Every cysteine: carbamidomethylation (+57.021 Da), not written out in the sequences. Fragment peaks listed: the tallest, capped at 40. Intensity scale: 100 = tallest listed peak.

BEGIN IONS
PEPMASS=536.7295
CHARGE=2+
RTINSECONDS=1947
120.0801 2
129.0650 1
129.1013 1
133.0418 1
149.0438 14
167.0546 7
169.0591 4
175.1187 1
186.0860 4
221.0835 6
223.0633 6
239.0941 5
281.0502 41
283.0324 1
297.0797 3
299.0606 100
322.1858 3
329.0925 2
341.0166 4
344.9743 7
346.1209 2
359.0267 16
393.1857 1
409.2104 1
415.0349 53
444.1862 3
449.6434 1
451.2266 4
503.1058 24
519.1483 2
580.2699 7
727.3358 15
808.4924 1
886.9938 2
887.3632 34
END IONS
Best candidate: GQCFEEFR (prob. 0.99)
Modified residues: only the fixed ones; Molecular formula: C46H65N13O15S; Theoretical neutral mass: 1071.4444 Da; Explained intensity: 21%
What each peak is:
m/z 120.0801: imm(F)
m/z 133.0418: imm(C(cam))
m/z 169.0591: b2-NH3
m/z 175.1187: y1
m/z 186.0860: b2
m/z 322.1858: y2
m/z 329.0925: b3-NH3
m/z 346.1209: b3
m/z 444.1862: y6++
m/z 451.2266: y3
m/z 580.2699: y4
m/z 727.3358: y5
m/z 887.3632: y6

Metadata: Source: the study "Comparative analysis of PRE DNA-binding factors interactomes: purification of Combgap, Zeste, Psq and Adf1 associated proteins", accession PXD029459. Taxonomy: Drosophila melanogaster. The sample: strain: S2 cells; material: nuclear extract; extract: immunoprecipitation eluate. enzyme=trypsin. The experiment used Orbitrap Fusion Lumos as its mass spectrometer.